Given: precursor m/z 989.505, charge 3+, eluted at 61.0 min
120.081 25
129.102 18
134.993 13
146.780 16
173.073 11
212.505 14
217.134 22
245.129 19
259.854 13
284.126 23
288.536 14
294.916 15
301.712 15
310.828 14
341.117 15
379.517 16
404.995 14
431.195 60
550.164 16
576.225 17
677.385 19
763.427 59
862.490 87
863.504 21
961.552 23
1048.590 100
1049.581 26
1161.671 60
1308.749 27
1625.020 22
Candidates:
- FPADFTAEAHAAWDKFLSVVSSVLTEK, 90%
Mods: none
Share of listed intensity explained: 64%
Bonds covered: 8 of 26
Source protein: Hemoglobin subunit zeta (HBZ, P02008)
Residues: 114-140
Species: Homo sapiens
Order not shown by the fragments: F1-P2, A3-D4, F5-K15, S21-K27
Annotation:
  120.081 immonium F
  129.102 y1-H2O
  217.134 a2
  245.129 b2
  284.126 PAD internal
  431.195 b4
  763.427 y7
  862.490 y8
  961.552 y9
  1048.590 y10
  1161.671 y11
  1308.749 y12

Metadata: Source organism: Homo sapiens. The proteins underwent trypsin digestion. The data were collected using HCD fragmentation.